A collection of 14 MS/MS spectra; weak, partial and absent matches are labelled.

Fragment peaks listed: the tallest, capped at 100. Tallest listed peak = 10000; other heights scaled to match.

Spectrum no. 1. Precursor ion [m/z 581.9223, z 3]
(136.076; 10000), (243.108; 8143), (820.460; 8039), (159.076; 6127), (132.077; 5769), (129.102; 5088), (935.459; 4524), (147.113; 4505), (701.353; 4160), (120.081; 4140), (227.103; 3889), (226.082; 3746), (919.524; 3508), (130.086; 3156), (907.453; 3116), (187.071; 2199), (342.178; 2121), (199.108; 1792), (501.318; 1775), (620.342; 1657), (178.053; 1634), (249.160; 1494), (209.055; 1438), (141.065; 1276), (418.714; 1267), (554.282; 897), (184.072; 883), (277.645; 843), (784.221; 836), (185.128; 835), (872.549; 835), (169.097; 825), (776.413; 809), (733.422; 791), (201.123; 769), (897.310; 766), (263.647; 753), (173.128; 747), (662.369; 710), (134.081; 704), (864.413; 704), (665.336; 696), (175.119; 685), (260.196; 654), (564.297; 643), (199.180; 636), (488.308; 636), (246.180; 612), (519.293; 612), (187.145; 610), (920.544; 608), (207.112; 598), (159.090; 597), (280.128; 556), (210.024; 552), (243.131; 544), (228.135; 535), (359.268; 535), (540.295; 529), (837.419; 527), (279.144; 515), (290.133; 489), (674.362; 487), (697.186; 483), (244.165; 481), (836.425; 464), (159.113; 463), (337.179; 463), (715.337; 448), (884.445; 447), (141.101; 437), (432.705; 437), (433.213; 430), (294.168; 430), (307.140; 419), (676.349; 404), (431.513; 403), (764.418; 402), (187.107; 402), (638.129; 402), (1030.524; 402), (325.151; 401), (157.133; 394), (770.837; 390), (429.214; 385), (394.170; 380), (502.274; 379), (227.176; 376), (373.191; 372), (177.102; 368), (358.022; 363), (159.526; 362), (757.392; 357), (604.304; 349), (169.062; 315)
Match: DAEEDDSLANSSDLLK, carrying a sodium ion in place of a proton (+21.982 Da) at an undetermined site
Match confidence: probable, 90%
Peaks accounted for:
- y1, 147.113
- y2, 260.196
- y3 2+, 187.145
- y4, 488.308
- y6, 662.369
- y7, 776.413
- b2, 187.071
- b6, 697.186
- b7, 784.221
- b8, 897.310
- y1-H2O, 129.102
- y1-NH3, 130.086
- y14-NH3 2+, 770.837
- b2-H2O, 169.062
- a2, 159.076

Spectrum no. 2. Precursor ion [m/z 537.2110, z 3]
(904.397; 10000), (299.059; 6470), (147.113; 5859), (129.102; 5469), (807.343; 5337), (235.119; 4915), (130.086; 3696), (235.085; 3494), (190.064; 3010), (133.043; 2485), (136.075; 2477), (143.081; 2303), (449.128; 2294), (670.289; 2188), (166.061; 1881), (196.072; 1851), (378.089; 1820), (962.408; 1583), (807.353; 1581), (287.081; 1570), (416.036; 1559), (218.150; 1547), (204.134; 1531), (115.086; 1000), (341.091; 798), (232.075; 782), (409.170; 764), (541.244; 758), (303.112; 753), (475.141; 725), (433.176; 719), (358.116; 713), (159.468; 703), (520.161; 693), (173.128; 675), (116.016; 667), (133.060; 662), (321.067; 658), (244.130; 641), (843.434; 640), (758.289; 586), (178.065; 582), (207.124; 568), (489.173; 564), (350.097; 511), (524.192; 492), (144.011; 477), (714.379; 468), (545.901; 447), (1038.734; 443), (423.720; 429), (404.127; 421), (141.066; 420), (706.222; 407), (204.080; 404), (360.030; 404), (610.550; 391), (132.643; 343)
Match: [Carbamidomethyl]-C[Carbamidomethyl]C[Carbamidomethyl]AAADPHEC[Carbamidomethyl]YAK
Match confidence: favoured, 75%
Peaks accounted for:
- y1, 147.113
- y2, 218.150
- y4, 541.244
- y5, 670.289
- y6, 807.343
- y7, 904.397
- b2, 378.089
- b3, 449.128
- b4, 520.161
- b6, 706.222
- y1-H2O, 129.102
- y1-NH3, 130.086
- a1, 190.064
- a2, 350.097
- internal AA-CO, 115.086
- internal AA, 143.081
- internal C[Carbamidomethyl]A-CO, 204.080
- internal PH-CO, 207.124
- internal C[Carbamidomethyl]A, 232.075
- internal PH, 235.119
- internal C[Carbamidomethyl]AA, 303.112
- internal PHEC[Carbamidomethyl], 524.192
- internal PHEC[Carbamidomethyl]YA, 758.289
- immonium C(cam), 133.043
- immonium Y, 136.075

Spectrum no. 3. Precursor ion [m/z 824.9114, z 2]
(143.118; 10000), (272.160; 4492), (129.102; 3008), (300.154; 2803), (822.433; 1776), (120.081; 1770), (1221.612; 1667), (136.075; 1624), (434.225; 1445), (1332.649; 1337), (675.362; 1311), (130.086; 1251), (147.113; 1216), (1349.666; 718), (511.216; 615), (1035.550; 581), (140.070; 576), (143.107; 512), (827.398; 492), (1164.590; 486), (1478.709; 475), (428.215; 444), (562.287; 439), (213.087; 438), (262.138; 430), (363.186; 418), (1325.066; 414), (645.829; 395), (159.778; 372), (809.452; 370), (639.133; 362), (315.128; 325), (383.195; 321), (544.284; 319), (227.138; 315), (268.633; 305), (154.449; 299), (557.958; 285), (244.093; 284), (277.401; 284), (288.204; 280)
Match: [Carbamidomethyl]-LEQGENVFLQATDK
Match confidence: favoured, 80%
Other possibilities: LE[Carbamidomethyl]QGENVFLQATDK, outside chance, 5%
Too few site-determining ions to place the modification firmly.
Peaks accounted for (first sequence):
- y1, 147.113
- y2, 262.138
- y3, 363.186
- y4, 434.225
- y5, 562.287
- y6, 675.362
- y7, 822.433
- y9, 1035.550
- y10, 1164.590
- y11, 1221.612
- y12, 1349.666
- y13, 1478.709
- b2, 300.154
- b3, 428.215
- b7, 827.398
- y1-H2O, 129.102
- y1-NH3, 130.086
- y12-NH3, 1332.649
- a1, 143.118
- a2, 272.160
- internal EN, 244.093
- internal EQG, 315.128
- immonium F, 120.081

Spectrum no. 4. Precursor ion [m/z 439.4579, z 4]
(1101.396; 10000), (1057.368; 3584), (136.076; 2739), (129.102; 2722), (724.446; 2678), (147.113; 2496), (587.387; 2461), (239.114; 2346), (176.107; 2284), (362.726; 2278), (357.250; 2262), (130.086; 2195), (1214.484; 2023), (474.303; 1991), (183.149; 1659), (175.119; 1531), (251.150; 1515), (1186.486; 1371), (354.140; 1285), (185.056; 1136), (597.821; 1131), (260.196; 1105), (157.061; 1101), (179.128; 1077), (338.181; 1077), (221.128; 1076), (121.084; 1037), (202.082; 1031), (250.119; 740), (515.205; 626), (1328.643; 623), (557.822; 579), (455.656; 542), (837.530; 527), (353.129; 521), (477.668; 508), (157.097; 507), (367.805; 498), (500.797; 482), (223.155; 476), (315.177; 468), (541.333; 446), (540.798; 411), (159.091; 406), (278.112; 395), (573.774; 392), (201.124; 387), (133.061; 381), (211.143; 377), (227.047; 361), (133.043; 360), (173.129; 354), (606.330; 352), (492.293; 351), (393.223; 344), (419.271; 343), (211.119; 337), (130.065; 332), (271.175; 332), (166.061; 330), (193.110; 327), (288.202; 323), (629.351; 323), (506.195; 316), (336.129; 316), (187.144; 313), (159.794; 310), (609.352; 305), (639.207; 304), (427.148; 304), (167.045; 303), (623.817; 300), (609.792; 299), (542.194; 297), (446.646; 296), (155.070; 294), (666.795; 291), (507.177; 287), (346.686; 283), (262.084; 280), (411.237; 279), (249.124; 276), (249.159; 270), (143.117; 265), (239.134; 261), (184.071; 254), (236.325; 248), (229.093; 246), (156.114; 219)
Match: FTC[Carbamidomethyl]TVTHTDLPSPLK plus a calcium ion in place of two protons (+37.947 Da), site not determined
Match confidence: probable, 90%
Peaks accounted for:
- y1, 147.113
- y2, 260.196
- y3, 357.250
- y3 2+, 179.128
- y5, 541.333
- y10 2+, 573.774
- b2, 249.124
- b9, 1101.396
- b10, 1214.484
- y1-H2O, 129.102
- y1-NH3, 130.086
- y12-H2O, 1328.643
- b9-H2O 2+, 542.194
- a2, 221.128
- a10, 1186.486
- internal VTH, 338.181
- immonium C(cam), 133.043

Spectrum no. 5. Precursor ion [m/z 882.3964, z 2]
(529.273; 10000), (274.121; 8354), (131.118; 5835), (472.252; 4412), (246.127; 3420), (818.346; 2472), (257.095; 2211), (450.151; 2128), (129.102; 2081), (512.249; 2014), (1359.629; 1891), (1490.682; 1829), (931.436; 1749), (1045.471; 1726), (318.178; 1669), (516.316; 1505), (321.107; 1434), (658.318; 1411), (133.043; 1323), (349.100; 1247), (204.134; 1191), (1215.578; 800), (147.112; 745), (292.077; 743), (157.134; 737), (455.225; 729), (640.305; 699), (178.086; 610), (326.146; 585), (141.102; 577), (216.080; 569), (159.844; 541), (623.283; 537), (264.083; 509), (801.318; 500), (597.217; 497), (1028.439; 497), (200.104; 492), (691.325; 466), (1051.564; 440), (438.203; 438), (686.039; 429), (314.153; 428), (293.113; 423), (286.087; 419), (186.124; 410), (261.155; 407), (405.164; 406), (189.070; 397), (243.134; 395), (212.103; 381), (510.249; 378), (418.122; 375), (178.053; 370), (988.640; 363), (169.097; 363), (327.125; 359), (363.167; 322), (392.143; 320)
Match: LC[Carbamidomethyl]MGSGLNLC[Carbamidomethyl]E[Carbamidomethyl]PNNK
Match confidence: favoured, 70%
Peaks accounted for:
- y1, 147.112
- y2, 261.155
- y4, 472.252
- y5, 658.318
- y6, 818.346
- y7, 931.436
- y8, 1045.471
- y10, 1215.578
- y12, 1359.629
- y13, 1490.682
- b2, 274.121
- b3, 405.164
- y1-H2O, 129.102
- y4-NH3, 455.225
- y5-H2O, 640.305
- y6-NH3, 801.318
- y8-NH3, 1028.439
- a2, 246.127
- internal MG, 189.070
- internal PN, 212.103
- internal C[Carbamidomethyl]M-CO, 264.083
- internal C[Carbamidomethyl]M, 292.077
- internal PNN, 326.146
- internal C[Carbamidomethyl]MG, 349.100
- immonium C(cam), 133.043

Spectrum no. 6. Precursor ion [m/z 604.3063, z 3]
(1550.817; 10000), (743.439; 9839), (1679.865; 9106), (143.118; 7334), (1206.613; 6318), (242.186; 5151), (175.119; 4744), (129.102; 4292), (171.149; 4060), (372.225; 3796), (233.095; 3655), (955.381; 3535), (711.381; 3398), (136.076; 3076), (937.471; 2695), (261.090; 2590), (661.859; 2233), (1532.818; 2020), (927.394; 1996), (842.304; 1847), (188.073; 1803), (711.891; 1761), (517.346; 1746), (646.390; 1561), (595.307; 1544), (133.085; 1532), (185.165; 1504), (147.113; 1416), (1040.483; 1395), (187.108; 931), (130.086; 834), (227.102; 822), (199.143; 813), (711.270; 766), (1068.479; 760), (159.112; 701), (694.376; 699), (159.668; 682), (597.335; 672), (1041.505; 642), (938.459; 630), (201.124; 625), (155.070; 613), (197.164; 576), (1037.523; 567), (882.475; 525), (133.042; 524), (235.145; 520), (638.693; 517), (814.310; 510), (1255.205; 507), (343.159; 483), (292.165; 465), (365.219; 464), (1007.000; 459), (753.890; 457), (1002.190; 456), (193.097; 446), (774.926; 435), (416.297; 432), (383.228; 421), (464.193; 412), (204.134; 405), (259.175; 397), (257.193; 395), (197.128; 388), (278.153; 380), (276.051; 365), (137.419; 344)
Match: MEEVEAMLLPETLKR with a sodium ion in place of a proton (+21.982 Da) (unlocalised)
Match confidence: probable, 90%
Peaks accounted for:
- y1, 175.119
- y3, 416.297
- y4, 517.346
- y4 2+, 259.175
- y5, 646.390
- y6, 743.439
- y6 2+, 372.225
- y11 2+, 661.859
- y13, 1550.817
- y14, 1679.865
- b2, 261.090
- b6, 711.270
- b7, 842.304
- b8, 955.381
- b9, 1068.479
- y13-H2O, 1532.818
- a2, 233.095
- a7, 814.310
- a8, 927.394
- internal PE, 227.102
- internal LK, 242.186

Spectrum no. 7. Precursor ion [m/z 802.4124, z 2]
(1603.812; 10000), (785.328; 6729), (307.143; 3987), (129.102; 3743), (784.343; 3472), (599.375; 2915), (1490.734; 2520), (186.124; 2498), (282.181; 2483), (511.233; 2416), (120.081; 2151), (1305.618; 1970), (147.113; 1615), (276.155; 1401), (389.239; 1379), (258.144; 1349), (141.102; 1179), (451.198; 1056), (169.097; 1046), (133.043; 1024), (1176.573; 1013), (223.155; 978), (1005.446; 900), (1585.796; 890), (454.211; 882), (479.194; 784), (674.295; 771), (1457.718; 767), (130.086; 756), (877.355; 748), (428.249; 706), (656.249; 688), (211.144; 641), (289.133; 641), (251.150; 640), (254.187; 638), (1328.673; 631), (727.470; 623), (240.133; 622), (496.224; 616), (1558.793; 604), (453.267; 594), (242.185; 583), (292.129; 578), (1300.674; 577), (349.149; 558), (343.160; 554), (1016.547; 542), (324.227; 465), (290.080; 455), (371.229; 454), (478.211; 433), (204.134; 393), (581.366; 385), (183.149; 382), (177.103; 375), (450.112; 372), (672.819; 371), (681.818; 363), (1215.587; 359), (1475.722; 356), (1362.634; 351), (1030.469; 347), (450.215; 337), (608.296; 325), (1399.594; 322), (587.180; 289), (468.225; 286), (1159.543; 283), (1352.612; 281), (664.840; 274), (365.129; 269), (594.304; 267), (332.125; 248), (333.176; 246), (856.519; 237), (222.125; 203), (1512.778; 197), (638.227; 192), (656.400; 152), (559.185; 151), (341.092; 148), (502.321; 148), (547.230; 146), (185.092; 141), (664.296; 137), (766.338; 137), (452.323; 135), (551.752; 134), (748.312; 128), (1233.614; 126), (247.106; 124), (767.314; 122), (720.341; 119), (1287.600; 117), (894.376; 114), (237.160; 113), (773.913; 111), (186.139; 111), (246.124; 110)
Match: LK[Carbamidomethyl]EC[Carbamidomethyl]C[Carbamidomethyl]EKPLLEK
Match confidence: uncertain, 55%
Other possibilities: [Carbamidomethyl]-LKEC[Carbamidomethyl]C[Carbamidomethyl]EKPLLEK, outside chance, 15%
Too few site-determining ions to place the modification firmly.
Peaks accounted for (first sequence):
- y1, 147.113
- y2, 276.155
- y3, 389.239
- y4, 502.321
- y5, 599.375
- y6, 727.470
- y7, 856.519
- y8, 1016.547
- y9, 1176.573
- y10, 1305.618
- y11, 1490.734
- b3, 428.249
- b5, 748.312
- b6, 877.355
- b7, 1005.446
- b8 2+, 551.752
- b9, 1215.587
- b9 2+, 608.296
- b10, 1328.673
- b10 2+, 664.840
- b11, 1457.718
- y1-H2O, 129.102
- y1-NH3, 130.086
- y2-H2O, 258.144
- y3-H2O, 371.229
- y5-H2O, 581.366
- y9-NH3, 1159.543
- y10-H2O, 1287.600
- b2-NH3, 282.181
- a10, 1300.674
- precursor, 1603.812
- internal PLL, 324.227
- internal EC[Carbamidomethyl]C[Carbamidomethyl], 450.112
- internal KPLL, 452.323
- internal PLLE, 453.267
- immonium C(cam), 133.043

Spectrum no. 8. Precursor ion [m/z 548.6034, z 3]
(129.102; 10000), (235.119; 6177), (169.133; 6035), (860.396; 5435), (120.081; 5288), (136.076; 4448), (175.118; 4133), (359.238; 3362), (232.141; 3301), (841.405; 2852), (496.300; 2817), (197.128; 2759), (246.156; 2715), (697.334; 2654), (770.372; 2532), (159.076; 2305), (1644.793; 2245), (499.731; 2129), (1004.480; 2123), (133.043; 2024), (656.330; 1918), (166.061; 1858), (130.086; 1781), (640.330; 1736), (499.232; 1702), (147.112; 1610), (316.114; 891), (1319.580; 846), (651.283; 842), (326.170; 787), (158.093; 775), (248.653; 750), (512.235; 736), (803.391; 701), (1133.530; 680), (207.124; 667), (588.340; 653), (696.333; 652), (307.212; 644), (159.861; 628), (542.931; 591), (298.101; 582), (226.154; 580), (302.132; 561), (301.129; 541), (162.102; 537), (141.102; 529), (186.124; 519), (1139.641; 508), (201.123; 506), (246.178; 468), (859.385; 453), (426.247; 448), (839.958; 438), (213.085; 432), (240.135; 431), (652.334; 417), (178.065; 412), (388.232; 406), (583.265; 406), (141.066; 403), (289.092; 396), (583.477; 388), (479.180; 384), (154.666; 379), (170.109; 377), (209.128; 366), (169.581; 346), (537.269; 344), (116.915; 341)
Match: KPVE[Carbamidomethyl]EYANC[Carbamidomethyl]HLAR
Match confidence: uncertain, 55%
Other possibilities: KPVEE[Carbamidomethyl]YANC[Carbamidomethyl]HLAR, outside chance, 15%
Too few site-determining ions to place the modification firmly.
Peaks accounted for (first sequence):
- y1, 175.118
- y2, 246.156
- y3, 359.238
- y4, 496.300
- y4 2+, 248.653
- y5, 656.330
- y6, 770.372
- y7, 841.405
- y8, 1004.480
- y10, 1319.580
- b2, 226.154
- b5, 640.330
- b6, 803.391
- y1-NH3, 158.093
- y10-H2O 2+, 651.283
- b2-NH3, 209.128
- b3-H2O, 307.212
- precursor-NH3 3+, 542.931
- internal E[Carbamidomethyl]EY, 479.180
- internal PVE[Carbamidomethyl]E, 512.235
- immonium C(cam), 133.043
- immonium Y, 136.076

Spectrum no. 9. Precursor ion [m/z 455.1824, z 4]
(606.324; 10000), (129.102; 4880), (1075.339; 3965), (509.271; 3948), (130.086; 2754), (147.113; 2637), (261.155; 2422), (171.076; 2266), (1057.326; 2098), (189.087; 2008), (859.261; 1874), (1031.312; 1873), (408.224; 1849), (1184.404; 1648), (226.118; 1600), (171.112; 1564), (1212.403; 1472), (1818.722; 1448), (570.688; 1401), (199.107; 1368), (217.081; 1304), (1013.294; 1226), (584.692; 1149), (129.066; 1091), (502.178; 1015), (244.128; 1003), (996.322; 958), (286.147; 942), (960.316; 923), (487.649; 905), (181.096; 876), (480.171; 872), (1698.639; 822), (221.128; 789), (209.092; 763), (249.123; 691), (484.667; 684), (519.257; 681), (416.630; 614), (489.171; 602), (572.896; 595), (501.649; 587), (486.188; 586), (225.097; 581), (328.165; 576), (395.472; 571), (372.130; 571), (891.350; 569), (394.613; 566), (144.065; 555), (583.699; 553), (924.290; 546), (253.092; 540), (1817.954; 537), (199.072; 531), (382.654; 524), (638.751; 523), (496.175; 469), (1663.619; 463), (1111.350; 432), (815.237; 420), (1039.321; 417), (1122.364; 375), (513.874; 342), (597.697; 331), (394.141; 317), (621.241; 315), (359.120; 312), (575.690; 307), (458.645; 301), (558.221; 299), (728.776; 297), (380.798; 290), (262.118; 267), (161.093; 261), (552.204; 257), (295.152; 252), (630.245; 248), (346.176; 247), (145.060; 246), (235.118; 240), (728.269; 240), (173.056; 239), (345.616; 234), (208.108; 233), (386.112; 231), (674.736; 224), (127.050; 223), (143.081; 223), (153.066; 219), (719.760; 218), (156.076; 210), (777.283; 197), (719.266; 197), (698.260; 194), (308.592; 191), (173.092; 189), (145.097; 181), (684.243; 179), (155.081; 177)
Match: TDTSHHDQDHPTFNK + a calcium ion in place of two protons (+37.947 Da) (site open)
Match confidence: probable, 90%
Peaks accounted for:
- y1, 147.113
- y2, 261.155
- y3, 408.224
- y4, 509.271
- y5, 606.324
- y10 2+, 638.751
- y14 3+, 572.896
- b2, 217.081
- b7 2+, 416.630
- b8, 960.316
- b9, 1075.339
- b9 3+, 359.120
- b10, 1212.403
- y1-H2O, 129.102
- y1-NH3, 130.086
- y2-NH3, 244.128
- y5-NH3 2+, 295.152
- y10-NH3 2+, 630.245
- y14-H2O, 1698.639
- b2-H2O, 199.072
- b9-H2O, 1057.326
- b10-H2O 2+, 597.697
- a2, 189.087
- a10, 1184.404
- internal PT-CO, 171.112
- internal PT-H2O, 181.096
- internal PT, 199.107
- internal TF-CO, 221.128
- internal SH, 225.097
- internal HP, 235.118
- internal TF, 249.123
- internal DH, 253.092
- internal FN, 262.118
- internal PTF-H2O, 328.165
- internal PTF, 346.176

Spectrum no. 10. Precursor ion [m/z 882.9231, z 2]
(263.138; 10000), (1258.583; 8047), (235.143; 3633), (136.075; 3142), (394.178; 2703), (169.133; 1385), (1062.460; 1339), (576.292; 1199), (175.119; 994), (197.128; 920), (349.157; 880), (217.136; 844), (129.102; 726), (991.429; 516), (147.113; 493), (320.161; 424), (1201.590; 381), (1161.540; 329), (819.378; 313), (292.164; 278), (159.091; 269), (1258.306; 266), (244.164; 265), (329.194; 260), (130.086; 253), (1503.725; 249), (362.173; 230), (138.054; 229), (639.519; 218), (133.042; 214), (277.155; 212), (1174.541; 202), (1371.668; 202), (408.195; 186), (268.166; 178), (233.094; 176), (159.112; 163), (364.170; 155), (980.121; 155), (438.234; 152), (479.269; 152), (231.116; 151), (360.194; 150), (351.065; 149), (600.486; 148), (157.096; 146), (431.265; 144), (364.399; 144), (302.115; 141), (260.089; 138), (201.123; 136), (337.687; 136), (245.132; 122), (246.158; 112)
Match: YVMLPVAD[Carbamidomethyl]QDQC[Carbamidomethyl]IR
Match confidence: favoured, 70%
Peaks accounted for:
- y1, 175.119
- y4, 576.292
- y6, 819.378
- y7, 991.429
- y8, 1062.460
- y9, 1161.540
- y10, 1258.583
- y11, 1371.668
- b2, 263.138
- b3, 394.178
- a2, 235.143
- internal PV-CO, 169.133
- internal PV, 197.128
- internal ML-CO, 217.136
- internal VM, 231.116
- internal ML, 245.132
- internal PVA, 268.166
- immonium C(cam), 133.042
- immonium Y, 136.075

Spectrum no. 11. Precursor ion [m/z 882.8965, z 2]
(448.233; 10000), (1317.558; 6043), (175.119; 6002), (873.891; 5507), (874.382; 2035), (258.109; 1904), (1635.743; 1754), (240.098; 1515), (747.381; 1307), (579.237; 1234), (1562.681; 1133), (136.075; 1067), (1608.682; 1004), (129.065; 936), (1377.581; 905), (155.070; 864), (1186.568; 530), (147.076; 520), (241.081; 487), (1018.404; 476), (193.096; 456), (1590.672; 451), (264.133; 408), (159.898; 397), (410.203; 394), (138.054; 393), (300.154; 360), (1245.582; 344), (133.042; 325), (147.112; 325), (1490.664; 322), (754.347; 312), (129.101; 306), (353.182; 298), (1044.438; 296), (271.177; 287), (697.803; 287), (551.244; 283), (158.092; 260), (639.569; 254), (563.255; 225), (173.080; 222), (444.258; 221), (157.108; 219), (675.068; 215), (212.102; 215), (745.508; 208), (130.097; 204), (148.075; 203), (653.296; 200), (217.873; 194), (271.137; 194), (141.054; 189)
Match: EQLGEFYEALDC[Carbamidomethyl]LR + a sodium ion in place of a proton (+21.982 Da) (site open)
Match confidence: probable, 90%
Peaks accounted for:
- y1, 175.119
- y3, 448.233
- y4, 563.255
- y6, 747.381
- y11 2+, 697.803
- y12 2+, 754.347
- y13, 1635.743
- b2, 258.109
- b5, 579.237
- b8, 1018.404
- b11, 1317.558
- b13, 1590.672
- y1-H2O, 157.108
- y1-NH3, 158.092
- y2-NH3, 271.177
- y11-NH3, 1377.581
- y12-NH3, 1490.664
- b2-H2O, 240.098
- b2-NH3, 241.081
- b3-H2O, 353.182
- b4-H2O, 410.203
- a5, 551.244
- a13, 1562.681
- precursor-H2O 2+, 873.891
- precursor-NH3 2+, 874.382
- internal ALD, 300.154
- immonium C(cam), 133.042
- immonium Y, 136.075

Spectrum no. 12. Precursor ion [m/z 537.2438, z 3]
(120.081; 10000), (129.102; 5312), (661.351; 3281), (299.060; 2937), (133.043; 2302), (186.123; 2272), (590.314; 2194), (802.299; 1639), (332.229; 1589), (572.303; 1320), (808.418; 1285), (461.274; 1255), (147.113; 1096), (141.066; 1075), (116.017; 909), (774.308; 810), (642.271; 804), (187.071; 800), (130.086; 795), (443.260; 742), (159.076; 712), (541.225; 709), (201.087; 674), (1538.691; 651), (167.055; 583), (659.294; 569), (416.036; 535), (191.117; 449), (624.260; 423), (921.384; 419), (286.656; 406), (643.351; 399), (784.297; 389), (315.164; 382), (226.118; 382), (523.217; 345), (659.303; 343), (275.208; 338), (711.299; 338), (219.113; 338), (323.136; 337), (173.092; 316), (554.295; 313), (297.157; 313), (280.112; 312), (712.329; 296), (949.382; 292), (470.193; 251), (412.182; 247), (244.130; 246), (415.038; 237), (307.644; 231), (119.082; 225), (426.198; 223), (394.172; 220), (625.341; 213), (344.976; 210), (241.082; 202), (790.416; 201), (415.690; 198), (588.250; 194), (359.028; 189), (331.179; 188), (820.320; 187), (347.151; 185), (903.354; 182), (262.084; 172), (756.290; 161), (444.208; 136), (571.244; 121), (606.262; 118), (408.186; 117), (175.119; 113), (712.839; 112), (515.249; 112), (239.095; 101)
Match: ADD[Dehydrated]KETC[Carbamidomethyl]FAEEGKK
Match confidence: probable, 85%
Peaks accounted for:
- y1, 147.113
- y2, 275.208
- y3, 332.229
- y4, 461.274
- y5, 590.314
- y6, 661.351
- y6 2+, 331.179
- y7, 808.418
- y12 2+, 712.329
- y13, 1538.691
- b2, 187.071
- b4, 412.182
- b5, 541.225
- b6, 642.271
- b7, 802.299
- y1-H2O, 129.102
- y1-NH3, 130.086
- y4-H2O, 443.260
- y5-H2O, 572.303
- y5-H2O 2+, 286.656
- y7-H2O, 790.416
- b4-H2O, 394.172
- b5-H2O, 523.217
- b6-H2O, 624.260
- b7-H2O, 784.297
- a2, 159.076
- a7, 774.308
- internal AE-CO, 173.092
- internal GK, 186.123
- internal FA-CO, 191.117
- internal AE, 201.087
- internal FA, 219.113
- internal D[Dehydrated]K, 226.118
- internal TC[Carbamidomethyl], 262.084
- internal EGK-H2O, 297.157
- internal EGK, 315.164
- internal EEGK, 444.208
- immonium F, 120.081
- immonium C(cam), 133.043

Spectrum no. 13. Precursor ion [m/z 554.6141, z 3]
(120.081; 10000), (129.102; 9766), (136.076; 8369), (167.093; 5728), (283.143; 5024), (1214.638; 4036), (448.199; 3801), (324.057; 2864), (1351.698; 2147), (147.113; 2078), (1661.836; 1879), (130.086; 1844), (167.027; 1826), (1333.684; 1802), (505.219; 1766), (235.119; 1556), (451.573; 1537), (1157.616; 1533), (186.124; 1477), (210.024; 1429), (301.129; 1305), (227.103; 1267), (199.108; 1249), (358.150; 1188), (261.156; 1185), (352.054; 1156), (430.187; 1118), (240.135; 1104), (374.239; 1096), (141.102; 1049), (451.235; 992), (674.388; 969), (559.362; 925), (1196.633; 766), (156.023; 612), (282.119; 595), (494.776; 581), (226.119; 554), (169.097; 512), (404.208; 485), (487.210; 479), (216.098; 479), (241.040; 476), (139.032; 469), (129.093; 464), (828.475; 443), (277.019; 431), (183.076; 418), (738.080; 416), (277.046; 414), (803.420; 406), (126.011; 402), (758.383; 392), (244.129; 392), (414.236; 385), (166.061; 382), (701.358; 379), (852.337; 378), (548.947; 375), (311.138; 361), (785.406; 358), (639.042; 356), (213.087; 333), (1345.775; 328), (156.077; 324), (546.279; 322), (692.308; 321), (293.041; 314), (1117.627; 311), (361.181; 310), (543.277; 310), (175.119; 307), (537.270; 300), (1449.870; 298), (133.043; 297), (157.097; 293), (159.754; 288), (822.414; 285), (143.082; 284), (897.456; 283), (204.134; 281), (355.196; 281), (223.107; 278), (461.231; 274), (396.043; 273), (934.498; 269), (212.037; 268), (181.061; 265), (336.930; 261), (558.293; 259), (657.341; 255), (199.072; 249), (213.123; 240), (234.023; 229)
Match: FYHPEK[Carbamidomethyl]EDGKLNK
Match confidence: favoured, 65%
Peaks accounted for:
- y1, 147.113
- y2, 261.156
- y3, 374.239
- y5, 559.362
- y6, 674.388
- y7, 803.420
- y8 2+, 494.776
- y10, 1214.638
- y11, 1351.698
- y11 3+, 451.235
- b2, 311.138
- b3, 448.199
- y1-H2O, 129.102
- y1-NH3, 130.086
- y2-NH3, 244.129
- y7-H2O, 785.406
- y10-H2O, 1196.633
- y11-H2O, 1333.684
- b3-H2O, 430.187
- a2, 283.143
- precursor, 1661.836
- internal GK, 186.124
- internal PE-CO, 199.108
- internal PE, 227.103
- internal HP, 235.119
- internal YH, 301.129
- internal DGKL, 414.236
- immonium F, 120.081
- immonium Y, 136.076
- y11 3+ isotope, 451.573

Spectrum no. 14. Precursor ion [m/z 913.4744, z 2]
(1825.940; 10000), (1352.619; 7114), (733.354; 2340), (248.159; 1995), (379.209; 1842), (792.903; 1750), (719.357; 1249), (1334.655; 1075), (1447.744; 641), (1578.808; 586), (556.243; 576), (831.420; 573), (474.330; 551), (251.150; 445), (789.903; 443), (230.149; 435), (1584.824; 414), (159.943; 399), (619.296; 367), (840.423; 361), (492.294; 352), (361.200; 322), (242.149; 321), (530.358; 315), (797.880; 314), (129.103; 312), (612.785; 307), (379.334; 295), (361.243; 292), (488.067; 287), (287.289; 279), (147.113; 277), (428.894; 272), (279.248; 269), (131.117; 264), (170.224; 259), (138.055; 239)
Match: LQHLENELTHDIITK and a sodium ion in place of a proton (+21.982 Da), position not fixed by the fragments
Match confidence: probable, 90%
Peaks accounted for:
- y1, 147.113
- y2, 248.159
- y3, 361.243
- y4, 474.330
- y11, 1334.655
- y12, 1447.744
- y13, 1584.824
- y13 2+, 792.903
- b2, 242.149
- b3, 379.209
- b4, 492.294
- b10 2+, 619.296
- b11, 1352.619
- b12 2+, 733.354
- b13, 1578.808
- b13 2+, 789.903
- b14 2+, 840.423
- y1-H2O, 129.103
- y2-H2O, 230.149
- b3-H2O, 361.200
- b14-H2O 2+, 831.420
- precursor, 1825.940
- internal HL, 251.150

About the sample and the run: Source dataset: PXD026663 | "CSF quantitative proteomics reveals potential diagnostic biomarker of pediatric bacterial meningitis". The sample was obtained from Homo sapiens. CSF 50 ul, RapigestSF denaturation, DTT reduction, IAM alkylation, overnight trypsin digestion, desalting; nanoLC (EASY-nLC 1000) Q Exactive Plus, 120 min gradient, DDA HCD. Cleaved with trypsin. Fragment m/z values are singly charged equivalents where a charge could be assigned, and as recorded otherwise.